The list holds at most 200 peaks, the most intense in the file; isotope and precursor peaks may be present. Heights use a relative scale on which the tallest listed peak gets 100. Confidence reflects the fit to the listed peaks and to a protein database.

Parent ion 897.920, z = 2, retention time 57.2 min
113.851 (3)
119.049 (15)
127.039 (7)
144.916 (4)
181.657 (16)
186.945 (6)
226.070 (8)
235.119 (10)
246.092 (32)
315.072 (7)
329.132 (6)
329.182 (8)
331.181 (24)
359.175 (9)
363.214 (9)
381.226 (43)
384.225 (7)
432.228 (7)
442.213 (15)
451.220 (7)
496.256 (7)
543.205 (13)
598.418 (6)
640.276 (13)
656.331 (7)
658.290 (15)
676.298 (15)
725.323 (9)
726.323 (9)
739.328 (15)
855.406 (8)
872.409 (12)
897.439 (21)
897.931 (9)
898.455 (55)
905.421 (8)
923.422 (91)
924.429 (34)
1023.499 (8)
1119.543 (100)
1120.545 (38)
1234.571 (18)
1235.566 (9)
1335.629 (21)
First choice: MGGLTTDPVPTGGDDPHK - near certain
PTMs: none
Elemental formula: C75H119N21O28S
Calculated monoisotopic mass: 1793.8254 Da
Explained intensity: 67%
Bond coverage: 9 of 17
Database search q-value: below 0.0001
Protein match: Inosine-5'-monophosphate dehydrogenase (guaB, P9WKI7)
Position in protein: 22-39
Taxon: Mycobacterium tuberculosis
Peak assignments: PH internal (235.119); b3 (246.092); GGLT internal (329.182); a4 (331.181); b4 (359.175); y3-H2O (363.214); y3 (381.226); b5-H2O (442.213); y4 (496.256); PTGGDD internal (543.205); b7-H2O (658.290); b7 (676.298); y7 (725.323); y9-H2O (905.421); y9 (923.422); y9 isotope (924.429); y11 (1119.543); y11 isotope (1120.545); y12 (1234.571); y12 isotope (1235.566); y13 (1335.629)

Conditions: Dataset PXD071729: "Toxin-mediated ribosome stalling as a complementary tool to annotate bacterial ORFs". The sample under study is from Mycobacterium tuberculosis H37Rv. The proteins underwent trypsin digestion. Spectra were acquired on Orbitrap Eclipse.